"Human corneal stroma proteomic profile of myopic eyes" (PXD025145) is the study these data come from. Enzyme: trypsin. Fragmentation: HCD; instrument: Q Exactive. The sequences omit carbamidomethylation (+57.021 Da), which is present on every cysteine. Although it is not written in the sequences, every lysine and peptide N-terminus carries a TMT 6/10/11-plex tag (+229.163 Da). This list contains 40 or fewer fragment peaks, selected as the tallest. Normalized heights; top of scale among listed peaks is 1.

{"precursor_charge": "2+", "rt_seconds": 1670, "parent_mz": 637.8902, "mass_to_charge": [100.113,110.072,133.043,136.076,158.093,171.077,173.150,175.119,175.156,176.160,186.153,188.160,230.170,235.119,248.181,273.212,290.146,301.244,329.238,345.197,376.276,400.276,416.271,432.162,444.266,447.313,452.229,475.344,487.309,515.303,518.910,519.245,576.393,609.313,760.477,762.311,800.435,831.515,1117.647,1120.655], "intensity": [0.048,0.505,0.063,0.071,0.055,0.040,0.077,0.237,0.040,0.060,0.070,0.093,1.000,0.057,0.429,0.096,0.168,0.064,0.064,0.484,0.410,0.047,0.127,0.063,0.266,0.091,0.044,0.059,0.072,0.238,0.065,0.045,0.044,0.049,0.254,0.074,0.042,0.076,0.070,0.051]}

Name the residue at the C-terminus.
K, that is, lysine.

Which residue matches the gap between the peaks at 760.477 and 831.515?
Difference 71.038, in line with alanine (A) (residue mass 71.037).

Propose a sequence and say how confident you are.
DVAPSTVK
Posterior probability: 0.99

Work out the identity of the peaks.
376.276 (y1), 475.344 (y2), 576.393 (y3), 760.477 (y5), 831.515 (y6), 345.197 (b1), 444.266 (b2), 515.303 (b3), 800.435 (b6), 416.271 (a2), 487.309 (a3), 230.170 (intact tag)

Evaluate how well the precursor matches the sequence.
Calculated m/z: 637.8896; error: +0.9 ppm.

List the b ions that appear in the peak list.
b1, b2, b3 and b6.